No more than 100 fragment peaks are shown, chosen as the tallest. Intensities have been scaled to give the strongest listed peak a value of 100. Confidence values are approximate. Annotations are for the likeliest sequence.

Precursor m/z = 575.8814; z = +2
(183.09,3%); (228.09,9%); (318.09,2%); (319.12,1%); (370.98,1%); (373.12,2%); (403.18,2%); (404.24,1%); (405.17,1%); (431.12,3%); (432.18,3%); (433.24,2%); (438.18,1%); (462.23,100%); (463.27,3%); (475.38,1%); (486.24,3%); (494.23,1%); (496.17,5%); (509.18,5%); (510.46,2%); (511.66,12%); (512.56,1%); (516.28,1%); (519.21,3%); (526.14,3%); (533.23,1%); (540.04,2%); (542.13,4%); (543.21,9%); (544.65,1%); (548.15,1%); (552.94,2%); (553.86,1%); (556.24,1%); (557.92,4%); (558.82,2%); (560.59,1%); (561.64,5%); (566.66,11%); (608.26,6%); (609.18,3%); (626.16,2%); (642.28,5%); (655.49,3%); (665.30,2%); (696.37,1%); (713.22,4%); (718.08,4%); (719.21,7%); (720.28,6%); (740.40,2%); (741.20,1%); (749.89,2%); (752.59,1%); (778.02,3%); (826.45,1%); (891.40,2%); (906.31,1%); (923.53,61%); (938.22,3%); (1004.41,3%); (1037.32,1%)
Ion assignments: y(3) = 373.12, y(4) = 486.24, y(5) = 543.21, y(6) = 642.28, y(7) = 713.22, y(9) = 923.53, y(9)++ = 462.23, y(10)++ = 511.66, b(3) = 228.09, b(6) = 509.18, b(7) = 608.26, b(10) = 891.40, y(5)-NH3 = 526.14, precursor-H2O++ = 566.66, b(7) 13C = 609.18
Sequence: GAVPLAVGLILK (confident)
Elemental formula: C55H99N13O13; Cleavages seen: 8 of 11; Stretches of unproven order: G1-A2, P4-L5, L11-K12

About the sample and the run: Proteins were cut into peptides with trypsin. Spectra were recorded on Orbitrap Fusion Lumos using CID fragmentation. Fragments were measured at unit resolution, so match them within 0.5 m/z.